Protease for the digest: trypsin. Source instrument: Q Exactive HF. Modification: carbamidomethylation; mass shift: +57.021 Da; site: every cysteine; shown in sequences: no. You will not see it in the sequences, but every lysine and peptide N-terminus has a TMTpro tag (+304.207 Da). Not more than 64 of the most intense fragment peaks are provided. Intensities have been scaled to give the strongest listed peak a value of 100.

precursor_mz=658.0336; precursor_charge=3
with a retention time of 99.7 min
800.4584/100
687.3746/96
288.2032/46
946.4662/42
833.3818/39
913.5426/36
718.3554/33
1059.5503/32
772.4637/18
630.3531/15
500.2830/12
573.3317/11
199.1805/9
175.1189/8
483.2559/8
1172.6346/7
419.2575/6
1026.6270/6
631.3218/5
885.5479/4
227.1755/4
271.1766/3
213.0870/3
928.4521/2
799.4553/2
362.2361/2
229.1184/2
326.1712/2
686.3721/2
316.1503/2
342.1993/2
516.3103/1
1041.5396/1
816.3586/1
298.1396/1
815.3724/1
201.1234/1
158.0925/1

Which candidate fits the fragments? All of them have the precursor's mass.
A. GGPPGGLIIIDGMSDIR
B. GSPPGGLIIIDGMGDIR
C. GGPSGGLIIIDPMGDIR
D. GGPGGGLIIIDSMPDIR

GGPGGGLIIIDSMPDIR, labeled D. Matched fragment ions of the b and y series: 5 for A, 3 for B, 5 for C and 18 for D.

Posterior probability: 99%
Peak annotations:
175.1189 y1+
288.2032 y2+
500.2830 y4+
631.3218 y5+
718.3554 y6+
833.3818 y7+
946.4662 y8+
1059.5503 y9+
1172.6346 y10+
362.2361 b1+
419.2575 b2+
516.3103 b3+
573.3317 b4+
630.3531 b5+
687.3746 b6+
800.4584 b7+
913.5426 b8+
1026.6270 b9+
158.0925 y1-NH3+
271.1766 y2-NH3+
483.2559 y4-NH3+
815.3724 y7-H2O+
816.3586 y7-NH3+
928.4521 y8-H2O+
1041.5396 y9-H2O+
772.4637 a7+
885.5479 a8+
199.1805 internal-LI-CO
201.1234 internal-ID-CO
213.0870 internal-PD
227.1755 internal-LI
229.1184 internal-ID
298.1396 internal-IDS-H2O
316.1503 internal-IDS
326.1712 internal-PDI